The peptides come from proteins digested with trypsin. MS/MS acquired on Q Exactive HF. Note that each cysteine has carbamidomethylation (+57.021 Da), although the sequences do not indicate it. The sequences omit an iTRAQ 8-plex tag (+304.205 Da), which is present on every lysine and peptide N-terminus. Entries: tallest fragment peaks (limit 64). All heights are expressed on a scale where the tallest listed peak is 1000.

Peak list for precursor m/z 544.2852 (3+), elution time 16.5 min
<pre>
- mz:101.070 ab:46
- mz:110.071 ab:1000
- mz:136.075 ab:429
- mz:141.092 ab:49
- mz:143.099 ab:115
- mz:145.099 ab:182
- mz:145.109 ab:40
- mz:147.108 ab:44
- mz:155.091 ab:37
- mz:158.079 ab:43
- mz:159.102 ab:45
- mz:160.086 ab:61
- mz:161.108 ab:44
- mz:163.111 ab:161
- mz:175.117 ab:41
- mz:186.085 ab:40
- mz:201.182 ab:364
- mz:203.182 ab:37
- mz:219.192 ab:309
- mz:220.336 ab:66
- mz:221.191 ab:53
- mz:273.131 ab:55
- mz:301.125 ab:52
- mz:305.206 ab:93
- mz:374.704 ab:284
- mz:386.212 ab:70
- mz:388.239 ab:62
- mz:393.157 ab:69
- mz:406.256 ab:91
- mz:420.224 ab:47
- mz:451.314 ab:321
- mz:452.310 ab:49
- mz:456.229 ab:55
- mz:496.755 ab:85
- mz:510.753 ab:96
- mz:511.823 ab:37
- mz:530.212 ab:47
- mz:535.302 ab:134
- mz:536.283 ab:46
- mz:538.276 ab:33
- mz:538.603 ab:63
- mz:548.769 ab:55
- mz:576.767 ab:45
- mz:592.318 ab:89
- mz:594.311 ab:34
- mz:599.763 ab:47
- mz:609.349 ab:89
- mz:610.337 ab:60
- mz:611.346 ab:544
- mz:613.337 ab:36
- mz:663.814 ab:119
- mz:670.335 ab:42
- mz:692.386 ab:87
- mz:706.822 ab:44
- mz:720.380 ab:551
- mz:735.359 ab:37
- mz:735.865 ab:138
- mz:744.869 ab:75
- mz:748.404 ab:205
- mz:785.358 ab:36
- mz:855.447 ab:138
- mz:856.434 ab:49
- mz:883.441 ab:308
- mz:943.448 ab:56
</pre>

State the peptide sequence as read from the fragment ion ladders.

The precursor appears at m/z 544.2852 with charge 3+; its neutral mass is 1629.834 Da.

Stepping through the y ions from the C-terminus, beginning from water plus a proton (19.018):
y1 451.314: +432.296 = K(+304.21)
y2 611.346: +160.032 = C(+57.02)
y3 748.404: +137.058 = H
Between the last y ion and the whole peptide (MH+): 882.44 = an unassigned stretch

b ladder (N-terminus first), start = proton (1.007):
b1 406.256: +405.249 = T with the terminal +304.21
b2 535.302: +129.046 = E
b3 592.318: +57.016 = G
b4 720.380: +128.062 = Q
b5 883.441: +163.061 = Y
The whole peptide (MH+ - H2O) lies 729.39 above the last b ion, matching an unassigned stretch

TEGQYHCK, calculated mass 1629.839 Da, is the peptide that was matched.

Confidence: 99%
Explained peaks:
  101.07 Q immonium
  110.07 H immonium
  136.08 Y immonium
  186.09 int GQ
  273.13 int YH-CO
  301.13 int YH
  374.70 y3++
  406.26 b1
  451.31 y1
  510.75 b6++
  535.30 b2
  538.28 precursor-H2O+++
  538.60 precursor-NH3+++
  548.77 y6++
  592.32 b3
  594.31 y2-NH3
  611.35 y2
  692.39 a4
  720.38 b4
  748.40 y3
  855.45 a5
  883.44 b5